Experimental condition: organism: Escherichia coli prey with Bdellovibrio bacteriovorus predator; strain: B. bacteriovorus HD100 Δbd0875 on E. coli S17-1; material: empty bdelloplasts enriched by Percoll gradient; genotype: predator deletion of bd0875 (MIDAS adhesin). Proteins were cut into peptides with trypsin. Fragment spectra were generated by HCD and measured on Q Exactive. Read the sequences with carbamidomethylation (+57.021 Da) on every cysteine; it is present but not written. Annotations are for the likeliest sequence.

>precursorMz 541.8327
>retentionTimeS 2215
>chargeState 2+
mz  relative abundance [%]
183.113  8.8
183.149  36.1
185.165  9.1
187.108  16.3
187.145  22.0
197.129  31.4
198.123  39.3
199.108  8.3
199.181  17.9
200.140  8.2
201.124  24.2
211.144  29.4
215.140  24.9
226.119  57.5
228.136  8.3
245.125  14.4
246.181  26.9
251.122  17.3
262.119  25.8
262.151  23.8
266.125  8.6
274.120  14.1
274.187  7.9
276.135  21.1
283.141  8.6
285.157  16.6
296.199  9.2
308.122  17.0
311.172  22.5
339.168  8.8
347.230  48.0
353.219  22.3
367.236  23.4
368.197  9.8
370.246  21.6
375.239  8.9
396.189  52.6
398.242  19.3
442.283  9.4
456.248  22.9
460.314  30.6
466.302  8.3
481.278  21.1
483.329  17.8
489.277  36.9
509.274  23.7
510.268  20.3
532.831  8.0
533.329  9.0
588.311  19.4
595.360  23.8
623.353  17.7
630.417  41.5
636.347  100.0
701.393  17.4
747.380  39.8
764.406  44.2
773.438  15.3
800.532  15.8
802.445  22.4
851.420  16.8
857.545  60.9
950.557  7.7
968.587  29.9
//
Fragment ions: [(857.545, "y(9)"), (226.119, "b(2)"), (347.230, "y(3)"), (630.417, "y(6)"), (198.123, "a(2)"), (460.314, "y(4)"), (968.587, "y(10)-NH3"), (246.181, "y(2)"), (595.360, "a(7)"), (510.268, "b(6)"), (623.353, "b(7)"), (285.157, "int GGIG"), (800.532, "y(8)"), (533.329, "precursor-H2O++ isotope"), (283.141, "b(3)"), (228.136, "int GGI"), (532.831, "precursor-H2O++")]
Ranked matches: {"PQGGIGLLTVK": "confident, 99%"}
Modifications: none | Theoretical neutral mass: 1081.6495 Da | Precursor mass error: +1.2 ppm | Explained intensity: 31% | Bonds covered: 7 of 10 | Residues the ladder does not order: P1-Q2, G4-I5, V10-K11